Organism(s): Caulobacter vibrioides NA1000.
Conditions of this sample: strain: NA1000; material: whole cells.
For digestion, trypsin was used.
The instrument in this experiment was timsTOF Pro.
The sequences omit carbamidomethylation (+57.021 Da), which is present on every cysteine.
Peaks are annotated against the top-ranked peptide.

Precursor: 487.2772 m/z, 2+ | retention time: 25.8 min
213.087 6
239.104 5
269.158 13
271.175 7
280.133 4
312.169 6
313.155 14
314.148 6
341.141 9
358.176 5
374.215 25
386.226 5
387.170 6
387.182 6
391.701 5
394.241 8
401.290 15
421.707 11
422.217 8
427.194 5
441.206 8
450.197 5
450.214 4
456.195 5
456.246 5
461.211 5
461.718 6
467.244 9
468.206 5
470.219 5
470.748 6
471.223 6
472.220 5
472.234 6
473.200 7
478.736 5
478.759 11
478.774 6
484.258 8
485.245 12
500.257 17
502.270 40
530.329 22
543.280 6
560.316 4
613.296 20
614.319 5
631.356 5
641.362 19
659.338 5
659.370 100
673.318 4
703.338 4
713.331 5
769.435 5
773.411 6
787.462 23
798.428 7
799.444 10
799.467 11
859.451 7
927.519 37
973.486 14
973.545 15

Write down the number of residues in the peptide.
The peptide has 7 residues.

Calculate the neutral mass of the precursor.
The calculation (m/z − 1.00728) × 2 returns 972.540 Da.

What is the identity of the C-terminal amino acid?
R (arginine).

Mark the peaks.
ion	m/z
y3 +ILR	401.290
y4 +E	530.329
y5 +E	659.370
y6 +K	787.462
y6(2+)	394.241
b6	799.444
y2-NH3	271.175
y5-H2O	641.362
b3-NH3	427.194
b6-NH3(2+)	391.701
parent-NH3(2+)	478.759
parent	973.545

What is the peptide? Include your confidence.
WKEEILR
Confidence: confident

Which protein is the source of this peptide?
RNA polymerase-binding transcription factor DksA (dksA, B8H0C0), residues 37 to 43.

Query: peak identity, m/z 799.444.
m/z 799.444 is identified as b6, representing the first 6 residues (WKEEIL), charge 1+.

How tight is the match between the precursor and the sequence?
Referenced to the computed m/z of 487.2769, the error is +0.6 ppm.